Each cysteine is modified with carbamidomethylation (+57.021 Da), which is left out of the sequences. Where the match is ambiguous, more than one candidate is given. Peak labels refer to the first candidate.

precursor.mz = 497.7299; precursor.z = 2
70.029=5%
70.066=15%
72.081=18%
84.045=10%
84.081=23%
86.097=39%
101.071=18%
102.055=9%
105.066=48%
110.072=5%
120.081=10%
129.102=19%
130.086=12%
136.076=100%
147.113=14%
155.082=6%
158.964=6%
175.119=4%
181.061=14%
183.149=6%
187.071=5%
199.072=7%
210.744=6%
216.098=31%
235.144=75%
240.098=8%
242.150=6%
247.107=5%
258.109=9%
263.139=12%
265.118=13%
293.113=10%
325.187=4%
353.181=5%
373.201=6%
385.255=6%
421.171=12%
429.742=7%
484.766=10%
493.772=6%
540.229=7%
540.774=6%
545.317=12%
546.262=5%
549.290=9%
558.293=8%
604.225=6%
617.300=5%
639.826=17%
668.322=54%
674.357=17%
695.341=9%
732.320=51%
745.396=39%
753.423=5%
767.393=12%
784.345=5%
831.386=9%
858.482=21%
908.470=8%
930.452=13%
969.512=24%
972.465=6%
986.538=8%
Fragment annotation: 147.113 = y1 +K; 732.320 = y6; 831.386 = y7 +V; 263.139 = b2 +YV; 129.102 = y1-H2O; 130.086 = y1-NH3; 668.322 = y6-CH4SO; 767.393 = y7-CH4SO; 784.345 = b7-CH4SO; 235.144 = a2; 72.081 = imm. V; 84.081 = imm. K-NH3; 86.097 = imm. L/I; 136.076 = imm. Y
Hits:
1. YVSSM[Oxidation]LEK with a sodium ion in place of a proton (+21.982 Da); the site is not settled, 35%

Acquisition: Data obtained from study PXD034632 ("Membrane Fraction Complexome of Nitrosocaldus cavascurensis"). Material from Candidatus Nitrosocaldus cavascurensis was analysed. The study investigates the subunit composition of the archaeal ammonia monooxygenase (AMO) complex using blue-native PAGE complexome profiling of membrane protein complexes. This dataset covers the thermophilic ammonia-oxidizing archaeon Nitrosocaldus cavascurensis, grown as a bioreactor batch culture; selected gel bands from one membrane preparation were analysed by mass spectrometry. Conditions of this sample: material: cell membrane fraction; medium: freshwater medium with 1 mM ammonium chloride and 1 mM pyruvate; setting: bioreactor batch culture at 68 °C, pH 7.0; extract: n-dodecyl-beta-D-maltoside solubilized membrane proteins, blue-native PAGE gel bands. Digestion protease: trypsin. The instrument was Q Exactive HF. Fragments with a clear isotope pattern were recalculated as singly charged ions.